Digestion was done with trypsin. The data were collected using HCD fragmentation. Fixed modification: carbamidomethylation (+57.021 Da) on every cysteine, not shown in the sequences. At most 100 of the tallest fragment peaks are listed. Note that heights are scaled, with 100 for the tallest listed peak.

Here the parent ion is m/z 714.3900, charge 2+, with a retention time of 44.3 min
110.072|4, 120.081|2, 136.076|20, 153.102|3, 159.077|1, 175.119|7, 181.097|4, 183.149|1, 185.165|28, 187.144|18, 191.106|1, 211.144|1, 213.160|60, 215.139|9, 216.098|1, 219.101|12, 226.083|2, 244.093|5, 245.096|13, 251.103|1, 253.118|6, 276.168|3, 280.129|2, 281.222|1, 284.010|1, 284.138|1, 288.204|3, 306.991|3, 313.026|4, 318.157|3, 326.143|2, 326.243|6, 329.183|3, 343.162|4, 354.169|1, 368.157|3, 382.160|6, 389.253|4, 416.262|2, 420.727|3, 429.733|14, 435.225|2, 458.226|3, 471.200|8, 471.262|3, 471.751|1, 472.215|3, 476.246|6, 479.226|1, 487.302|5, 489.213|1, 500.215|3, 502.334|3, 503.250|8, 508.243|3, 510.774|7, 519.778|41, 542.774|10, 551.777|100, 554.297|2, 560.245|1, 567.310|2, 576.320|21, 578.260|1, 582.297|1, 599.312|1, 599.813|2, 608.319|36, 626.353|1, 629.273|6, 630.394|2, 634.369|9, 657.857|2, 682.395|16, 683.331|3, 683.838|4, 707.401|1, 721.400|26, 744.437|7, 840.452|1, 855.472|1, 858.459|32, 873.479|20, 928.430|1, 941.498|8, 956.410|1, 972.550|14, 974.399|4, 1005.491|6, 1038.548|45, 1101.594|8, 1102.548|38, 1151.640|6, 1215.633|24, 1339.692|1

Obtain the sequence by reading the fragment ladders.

A neutral mass of 1426.765 Da follows from the precursor at m/z 714.3900 with charge 2+.

y-ion series, C-terminus onward, starting at 19.018 (water plus a proton):
y1 175.119: +156.101 = R
y2 288.204: +113.085 = L/I
y3 416.262: +128.058 = Q
y4 487.302: +71.040 = A
y5 634.369: +147.067 = F
y6 721.400: +87.031 = S
y7 858.459: +137.059 = H
y8 1005.491: +147.032 = M(+15.99)
y9 1102.548: +97.057 = P
y10 1215.633: +113.085 = L/I
From: last y ion; to: whole peptide (MH+); difference: 212.14 = a gap that may be L/I + V (this step gives no order)

b ions in order from the N-terminus, measured from a proton (1.007):
b2 213.160: +212.153 = a gap that may be L/I + V (this step gives no order)
b3 326.243: +113.083 = L/I
b(n) 941.498: +615.255 = a gap that this step does not resolve

Reading, N- to C-terminus: <gap 212.153>LPM[+15.9949]HSFAQLR (unresolved stretches are given as masses). Mass does not tell L from I, so L stands for either.

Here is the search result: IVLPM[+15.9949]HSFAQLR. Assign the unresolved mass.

IV accounts for the 212.153 gap (calc. 212.152).
Calculated mass 1426.775 Da; observed 1426.765 Da.

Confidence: 0.90
Assignments:
- 551.78: y9++
- 213.16: b2
- 1038.55: y9-CH4SO
- 519.78: y9-CH4SO++
- 1102.55: y9
- 608.32: y10++
- 858.46: y7
- 185.17: a2
- 721.40: y6
- 1215.63: y10
- 576.32: y10-CH4SO++
- 682.40: parent-CH4SO++
- 429.73: y7++
- 245.10: internal PM[+15.9949]
- 542.77: y9-H2O++
- 634.37: y5
- 503.25: y8++
- 941.50: b8
- 175.12: y1
- 1151.64: y10-CH4SO
- 1005.49: y8
- 326.24: b3
- 487.30: y4
- 110.07: imm H
- 420.73: y7-H2O++
- 288.20: y2
- 120.08: imm F
- 416.26: y3
- 657.86: y11++
- 183.15: internal LP-CO
- 599.31: y10-H2O++
- 840.45: y7-H2O
- 211.14: internal LP